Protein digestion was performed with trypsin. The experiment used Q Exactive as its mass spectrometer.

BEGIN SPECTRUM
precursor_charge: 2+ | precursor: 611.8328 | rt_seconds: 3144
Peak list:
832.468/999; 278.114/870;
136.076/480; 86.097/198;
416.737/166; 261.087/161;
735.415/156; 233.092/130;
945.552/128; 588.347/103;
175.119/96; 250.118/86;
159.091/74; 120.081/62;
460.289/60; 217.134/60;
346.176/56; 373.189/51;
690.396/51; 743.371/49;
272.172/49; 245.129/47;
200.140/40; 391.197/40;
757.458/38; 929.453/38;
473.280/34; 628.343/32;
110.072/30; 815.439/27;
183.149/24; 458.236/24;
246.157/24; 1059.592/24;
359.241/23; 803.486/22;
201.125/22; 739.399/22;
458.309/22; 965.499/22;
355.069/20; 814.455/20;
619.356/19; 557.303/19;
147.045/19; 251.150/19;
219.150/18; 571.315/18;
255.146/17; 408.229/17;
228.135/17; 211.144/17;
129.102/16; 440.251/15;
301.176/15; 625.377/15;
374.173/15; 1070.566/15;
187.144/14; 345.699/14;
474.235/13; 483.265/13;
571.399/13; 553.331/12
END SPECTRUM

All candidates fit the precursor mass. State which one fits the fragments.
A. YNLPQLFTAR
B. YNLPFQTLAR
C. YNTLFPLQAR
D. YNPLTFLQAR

Choice B, YNLPFQTLAR. Tally of matched b and y ions: 10 for A, 13 for B, 6 for C and 7 for D.

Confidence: 0.99
Peak labels: [(832.468, "y7"), (278.114, "b2"), (136.076, "Y immonium"), (86.097, "L/I immonium"), (416.737, "y7 2+"), (261.087, "b2-NH3"), (735.415, "y6"), (945.552, "y8"), (588.347, "y5"), (175.119, "y1"), (250.118, "a2"), (120.081, "F immonium"), (460.289, "y4"), (217.134, "int PF-CO"), (373.189, "b3-H2O"), (245.129, "int PF"), (200.140, "int NL-CO"), (391.197, "b3"), (473.280, "y8 2+"), (815.439, "y7-NH3"), (183.149, "int LP-CO"), (246.157, "y2"), (1059.592, "y9"), (359.241, "y3"), (814.455, "y7-H2O"), (571.315, "y5-NH3"), (408.229, "y7-NH3 2+"), (228.135, "int NL"), (211.144, "int LP"), (374.173, "b3-NH3"), (474.235, "int PFQT")]
Probably co-isolated: KPAVIDDPELGEIIAVR [z=3] - y4 458.309, b7 739.399, y7 757.458, b9 965.499